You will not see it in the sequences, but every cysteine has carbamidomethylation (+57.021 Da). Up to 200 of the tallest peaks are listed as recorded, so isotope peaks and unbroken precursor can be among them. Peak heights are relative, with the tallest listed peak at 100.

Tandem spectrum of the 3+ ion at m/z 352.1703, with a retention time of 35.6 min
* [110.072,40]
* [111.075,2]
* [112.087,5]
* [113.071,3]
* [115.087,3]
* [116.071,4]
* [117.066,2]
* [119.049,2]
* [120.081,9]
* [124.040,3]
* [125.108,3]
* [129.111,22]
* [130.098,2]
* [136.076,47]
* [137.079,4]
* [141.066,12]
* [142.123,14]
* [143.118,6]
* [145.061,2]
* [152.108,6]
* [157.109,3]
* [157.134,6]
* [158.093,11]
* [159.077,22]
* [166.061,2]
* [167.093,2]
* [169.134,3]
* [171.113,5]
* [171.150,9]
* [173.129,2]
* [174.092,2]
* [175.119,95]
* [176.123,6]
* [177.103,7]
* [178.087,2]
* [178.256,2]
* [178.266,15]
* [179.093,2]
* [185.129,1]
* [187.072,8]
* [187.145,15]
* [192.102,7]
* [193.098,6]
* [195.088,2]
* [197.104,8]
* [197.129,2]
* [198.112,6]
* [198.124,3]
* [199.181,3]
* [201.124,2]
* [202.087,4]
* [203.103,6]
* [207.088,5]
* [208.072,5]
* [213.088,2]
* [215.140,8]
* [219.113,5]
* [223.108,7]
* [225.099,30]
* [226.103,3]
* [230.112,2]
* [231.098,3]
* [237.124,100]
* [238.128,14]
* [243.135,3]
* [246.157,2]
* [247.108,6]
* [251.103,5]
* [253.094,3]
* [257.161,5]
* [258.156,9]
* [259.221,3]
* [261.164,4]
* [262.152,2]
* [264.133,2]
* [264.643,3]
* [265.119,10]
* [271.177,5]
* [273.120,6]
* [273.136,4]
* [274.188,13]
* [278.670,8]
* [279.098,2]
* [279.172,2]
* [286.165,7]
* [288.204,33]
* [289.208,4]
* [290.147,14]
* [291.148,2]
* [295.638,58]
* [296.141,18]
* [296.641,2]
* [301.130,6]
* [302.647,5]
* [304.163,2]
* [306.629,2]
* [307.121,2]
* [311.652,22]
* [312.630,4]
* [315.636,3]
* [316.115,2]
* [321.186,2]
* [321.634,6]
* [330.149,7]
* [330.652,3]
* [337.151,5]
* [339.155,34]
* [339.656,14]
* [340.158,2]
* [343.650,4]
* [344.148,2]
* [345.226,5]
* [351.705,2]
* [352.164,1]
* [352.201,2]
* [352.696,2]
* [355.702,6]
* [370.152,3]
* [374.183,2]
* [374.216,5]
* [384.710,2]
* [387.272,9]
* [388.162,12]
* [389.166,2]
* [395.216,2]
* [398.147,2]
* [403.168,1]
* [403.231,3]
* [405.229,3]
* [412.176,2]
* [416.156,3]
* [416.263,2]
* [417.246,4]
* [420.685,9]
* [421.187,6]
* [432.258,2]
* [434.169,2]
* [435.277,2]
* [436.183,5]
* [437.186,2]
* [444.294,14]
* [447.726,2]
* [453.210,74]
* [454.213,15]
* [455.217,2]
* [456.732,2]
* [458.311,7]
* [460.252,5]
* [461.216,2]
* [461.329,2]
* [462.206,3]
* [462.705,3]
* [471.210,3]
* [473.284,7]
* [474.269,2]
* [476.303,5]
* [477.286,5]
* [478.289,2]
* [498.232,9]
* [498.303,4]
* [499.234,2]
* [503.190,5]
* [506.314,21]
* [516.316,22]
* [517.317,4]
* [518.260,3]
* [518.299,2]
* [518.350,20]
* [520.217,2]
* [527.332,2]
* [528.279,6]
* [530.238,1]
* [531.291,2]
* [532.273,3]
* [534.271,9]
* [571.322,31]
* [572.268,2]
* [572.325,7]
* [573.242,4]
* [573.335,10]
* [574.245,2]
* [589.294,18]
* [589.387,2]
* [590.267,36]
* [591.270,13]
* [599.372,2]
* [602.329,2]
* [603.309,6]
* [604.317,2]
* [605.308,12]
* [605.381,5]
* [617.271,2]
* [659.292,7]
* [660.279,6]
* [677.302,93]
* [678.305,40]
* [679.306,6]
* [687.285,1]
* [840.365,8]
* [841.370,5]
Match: LTYSHYDR
Confidence in the match: 99%
Other contenders: none in contention
Modifications: none
Calculated mass: 1053.4880 Da
Error: +1.1 ppm
Share of listed intensity explained: 57%
Backbone bonds with an ion: 7 of 7
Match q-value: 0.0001
From protein: 4-deoxy-L-threo-5-hexosulose-uronate ketol-isomerase (kduI, Q2K139)
Location: 39-46
Residues the ladder does not order: none
Labelled peaks: 175.12 -> y1, 290.15 -> y2, 453.21 -> y3, 590.27 -> y4, 295.64 -> y4^2, 677.30 -> y5, 339.16 -> y5^2, 840.37 -> y6, 420.69 -> y6^2, 471.21 -> y7^2, 215.14 -> b2, 157.11 -> y1-H2O, 158.09 -> y1-NH3, 273.12 -> y2-NH3, 436.18 -> y3-NH3, 573.24 -> y4-NH3, 659.29 -> y5-H2O, 660.28 -> y5-NH3, 330.15 -> y5-H2O^2, 412.18 -> y6-NH3^2, 462.21 -> y7-H2O^2, 197.13 -> b2-H2O, 187.15 -> a2, 197.10 -> internal SH-CO, 207.09 -> internal SH-H2O, 223.11 -> internal YS-CO, 225.10 -> internal SH, 237.12 -> internal TY-CO, 247.11 -> internal TY-H2O, 251.10 -> internal YS, 265.12 -> internal TY, 273.14 -> internal HY-CO, 279.10 -> internal YD, 301.13 -> internal HY, 370.15 -> internal YSH-H2O, 388.16 -> internal YSH, 416.16 -> internal HYD, 503.19 -> internal SHYD, 110.07 -> immonium H, 112.09 -> immonium R-NH3, 136.08 -> immonium Y, 111.08 -> immonium H 13C, 137.08 -> immonium Y 13C, 176.12 -> y1 13C, 226.10 -> internal SH 13C, 238.13 -> internal TY-CO 13C, 291.15 -> y2 13C, 296.14 -> y4^2 13C, 296.64 -> y4^2 13C2, 330.65 -> y5-H2O^2 13C, 339.66 -> y5^2 13C, 340.16 -> y5^2 13C2, 389.17 -> internal YSH 13C, 421.19 -> y6^2 13C, 437.19 -> y3-NH3 13C, 454.21 -> y3 13C, 455.22 -> y3 13C2, 462.71 -> y7-H2O^2 13C, 574.25 -> y4-NH3 13C, 591.27 -> y4 13C, 678.31 -> y5 13C, 679.31 -> y5 13C2, 841.37 -> y6 13C

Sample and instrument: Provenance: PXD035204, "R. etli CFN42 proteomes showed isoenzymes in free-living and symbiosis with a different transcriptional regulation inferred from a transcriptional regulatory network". The specimen is from Rhizobium etli CFN 42. Sample details: strain: CFN42; material: free-living cells; setting: free-living culture; time: 6 h growth; medium: minimal medium with ammonium chloride and succinate. The digesting enzyme was trypsin. Note that the data were acquired on LTQ with HCD fragmentation.